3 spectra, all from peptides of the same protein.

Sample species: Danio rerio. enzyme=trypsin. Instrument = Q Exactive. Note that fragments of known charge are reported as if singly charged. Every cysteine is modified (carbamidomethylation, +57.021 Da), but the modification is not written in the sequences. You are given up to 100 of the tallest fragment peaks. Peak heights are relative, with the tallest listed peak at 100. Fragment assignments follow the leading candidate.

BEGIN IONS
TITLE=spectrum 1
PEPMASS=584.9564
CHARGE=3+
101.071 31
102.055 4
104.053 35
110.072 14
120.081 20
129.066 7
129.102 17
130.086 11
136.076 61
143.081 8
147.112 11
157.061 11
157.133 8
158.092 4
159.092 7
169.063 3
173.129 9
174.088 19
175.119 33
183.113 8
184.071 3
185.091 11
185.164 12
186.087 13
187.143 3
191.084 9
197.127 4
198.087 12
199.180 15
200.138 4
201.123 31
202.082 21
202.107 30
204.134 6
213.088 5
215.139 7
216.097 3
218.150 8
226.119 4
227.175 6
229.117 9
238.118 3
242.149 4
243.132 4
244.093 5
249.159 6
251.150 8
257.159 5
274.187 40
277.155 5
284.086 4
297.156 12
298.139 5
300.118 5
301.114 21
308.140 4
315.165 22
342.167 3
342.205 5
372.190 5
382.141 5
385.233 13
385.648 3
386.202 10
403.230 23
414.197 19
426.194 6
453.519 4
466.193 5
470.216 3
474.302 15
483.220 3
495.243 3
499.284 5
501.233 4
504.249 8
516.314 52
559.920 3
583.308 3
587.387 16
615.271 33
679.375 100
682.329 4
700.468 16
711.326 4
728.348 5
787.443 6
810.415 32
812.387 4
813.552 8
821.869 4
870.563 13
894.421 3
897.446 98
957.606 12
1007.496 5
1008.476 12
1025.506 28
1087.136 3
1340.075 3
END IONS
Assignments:
immonium Q 101.071
immonium E 102.055
immonium M 104.053
immonium Y 136.076
y1-NH3 158.092
int. SI-CO 173.129
a2 174.088
y1 175.119
int. SI-H2O 183.113
b2-H2O 184.071
int. GQ 186.087
int. QS-H2O 198.087
int. SI 201.123
b2 202.082
int. LE-CO 215.139
int. QS 216.097
int. DI 229.117
int. IQ 242.149
int. LE 243.132
int. QD 244.093
int. YL-CO 249.159
y2-NH3 257.159
y2 274.187
int. YL 277.155
b3-H2O 297.156
b3-NH3 298.139
int. GQD 301.114
b3 315.165
b4 372.190
int. SMY 382.141
y3-NH3 386.202
y3 403.230
int. IGQD 414.197
b5-NH3 483.220
y4-NH3 499.284
y8-H2O^2 504.249
y4 516.314
b6 615.271
y5 679.375
y11-H2O^2 682.329
b7-NH3 711.326
b7 728.348
y6 810.415
y7 897.446
y8-H2O 1007.496
y8-NH3 1008.476
y8 1025.506
Potential peptides: {"NSIGQDIQSMYLEVR": "99%"}

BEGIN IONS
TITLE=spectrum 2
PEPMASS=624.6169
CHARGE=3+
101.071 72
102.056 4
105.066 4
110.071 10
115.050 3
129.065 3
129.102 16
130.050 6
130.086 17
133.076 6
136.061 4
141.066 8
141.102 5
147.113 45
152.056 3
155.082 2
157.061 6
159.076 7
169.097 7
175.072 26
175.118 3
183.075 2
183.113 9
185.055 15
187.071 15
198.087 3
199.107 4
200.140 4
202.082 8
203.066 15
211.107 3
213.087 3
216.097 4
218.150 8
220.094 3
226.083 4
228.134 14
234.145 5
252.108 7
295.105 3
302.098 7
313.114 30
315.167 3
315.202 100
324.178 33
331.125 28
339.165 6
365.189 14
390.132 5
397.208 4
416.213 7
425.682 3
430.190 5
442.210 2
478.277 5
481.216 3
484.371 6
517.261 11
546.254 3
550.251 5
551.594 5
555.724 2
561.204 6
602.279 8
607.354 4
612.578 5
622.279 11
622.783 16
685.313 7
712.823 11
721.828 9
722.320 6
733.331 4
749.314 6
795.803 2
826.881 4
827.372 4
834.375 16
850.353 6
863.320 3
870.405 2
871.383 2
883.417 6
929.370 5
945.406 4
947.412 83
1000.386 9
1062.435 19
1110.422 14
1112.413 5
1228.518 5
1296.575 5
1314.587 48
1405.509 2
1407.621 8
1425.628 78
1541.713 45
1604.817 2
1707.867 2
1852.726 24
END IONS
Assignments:
immonium Q 101.071
immonium H 110.071
int. AG 129.065
y1-H2O 129.102
y1-NH3 130.086
int. PA-CO 141.102
y1 147.113
int. PA 169.097
a2 175.072
b2-H2O 185.055
int. SQ-H2O 198.087
y2-H2O 200.140
b2 203.066
int. DP 213.087
int. SQ 216.097
y2 218.150
int. QV 228.134
b3-H2O 313.114
int. SQV 315.167
y3 315.202
b3 331.125
b4 430.190
y5 517.261
y10^2 550.251
y12^2 622.279
y12^2+i 622.783
y14-H2O^2 712.823
y14^2 721.828
y7 733.331
y16-NH3^2 826.881
y8 834.375
y17-NH3^2 870.405
y9-NH3 945.406
y13-H2O 1296.575
y13 1314.587
y14-NH3 1425.628
y15 1541.713
Potential peptides: {"DSQVQAGSHQTTDSDPAK": "99%"}

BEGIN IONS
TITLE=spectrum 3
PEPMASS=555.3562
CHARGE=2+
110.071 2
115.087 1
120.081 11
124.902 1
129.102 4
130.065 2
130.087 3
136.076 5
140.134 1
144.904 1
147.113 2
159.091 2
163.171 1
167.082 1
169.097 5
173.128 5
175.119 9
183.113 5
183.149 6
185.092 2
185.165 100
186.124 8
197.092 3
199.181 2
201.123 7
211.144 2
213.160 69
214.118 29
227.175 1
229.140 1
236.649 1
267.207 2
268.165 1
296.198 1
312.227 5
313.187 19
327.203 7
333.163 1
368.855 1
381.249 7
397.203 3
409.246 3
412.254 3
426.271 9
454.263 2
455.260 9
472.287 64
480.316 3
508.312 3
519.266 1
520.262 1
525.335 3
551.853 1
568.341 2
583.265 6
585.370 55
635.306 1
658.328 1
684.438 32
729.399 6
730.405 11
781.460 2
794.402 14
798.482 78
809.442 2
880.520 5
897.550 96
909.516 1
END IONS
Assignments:
int. PS-H2O 167.082
int. SI-CO 173.128
y1 175.119
int. SI-H2O 183.113
int. LP-CO 183.149
int. PS 185.092
a2 185.165
int. VN-CO 186.124
int. SI 201.123
int. LP 211.144
b2 213.160
int. VN 214.118
b3 312.227
int. VNV 313.187
int. IVN 327.203
b4-NH3 409.246
b4 426.271
y4-NH3 455.260
y4 472.287
b5-NH3 508.312
b5 525.335
y5-NH3 568.341
y5 585.370
y6 684.438
y7-NH3 781.460
y7 798.482
y8-NH3 880.520
y8 897.550
Potential peptides: {"VIVNVLPSIR": "99%"}

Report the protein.
Neural cell adhesion molecule 1a isoform X1 (ncam1a, A0AB32TEP5).

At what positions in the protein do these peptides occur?
VIVNVLPSIR (203-212), NSIGQDIQSMYLEVR (393-407), DSQVQAGSHQTTDSDPAK (920-937).

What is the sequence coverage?
The sequence coverage is 43 of 993 residues, equal to 4%.